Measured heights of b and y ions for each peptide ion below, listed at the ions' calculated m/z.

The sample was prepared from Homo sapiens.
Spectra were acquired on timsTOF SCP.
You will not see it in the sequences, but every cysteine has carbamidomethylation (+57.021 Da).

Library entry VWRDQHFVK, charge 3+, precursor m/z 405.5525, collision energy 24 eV
246.181 412 y2
265.658 356 y4++
286.155 451 b2
393.250 322 y3
411.704 564 b6++
442.256 372 b3
465.251 440 y7++
485.238 768 b7++
530.309 277 y4
534.772 739 b8++
557.283 299 b4
558.291 999 y8++
685.342 604 b5
822.401 446 b6
969.469 638 b7

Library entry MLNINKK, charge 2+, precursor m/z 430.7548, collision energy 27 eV
245.132 598 b2
275.208 375 y2
359.175 415 b3
389.251 419 y3
472.259 963 b4
502.335 522 y4
616.378 999 y5
714.397 205 b6
729.462 633 y6

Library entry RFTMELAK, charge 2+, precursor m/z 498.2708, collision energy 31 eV
218.150 308 y2
331.234 215 y3
405.224 203 b3
536.265 851 b4
591.317 343 y5
665.308 999 b5
692.365 406 y6
778.392 488 b6
839.433 246 y7
849.429 195 b7

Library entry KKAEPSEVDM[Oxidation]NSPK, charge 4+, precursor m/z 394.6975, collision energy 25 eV
244.166 698 y2
331.198 999 y3
385.706 870 b7++
435.240 740 b8++
445.241 723 y4
457.277 207 b4
492.753 844 b9++
554.330 344 b5
641.362 534 b6
707.303 620 y6
770.404 879 b7
869.473 482 b8

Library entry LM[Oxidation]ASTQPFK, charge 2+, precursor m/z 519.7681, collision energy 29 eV
261.127 654 b2
332.164 551 b3
391.234 866 y3
419.196 551 b4
519.293 630 y4
620.340 297 y5
648.302 357 b6
707.372 605 y6
778.409 999 y7
925.445 509 y8

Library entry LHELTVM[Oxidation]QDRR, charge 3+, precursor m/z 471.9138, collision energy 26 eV
251.150 749 b2
331.220 617 y2
380.193 316 b3
410.708 306 y6++
461.232 454 y7++
493.277 408 b4
517.774 724 y8++
582.296 999 y9++
650.825 968 y10++
693.393 260 b6
1083.514 46 b9

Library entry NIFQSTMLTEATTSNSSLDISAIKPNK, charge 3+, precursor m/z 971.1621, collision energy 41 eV
228.134 879 b2
358.208 999 y3
375.203 694 b3
599.388 326 y5
870.541 659 y8
989.010 666 y19++
1342.676 432 y25++

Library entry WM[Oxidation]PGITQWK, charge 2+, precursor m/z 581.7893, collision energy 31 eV
333.192 814 y2
334.122 999 b2
461.251 527 y3
562.298 424 y4
732.404 732 y6
829.457 561 y7
976.492 137 y8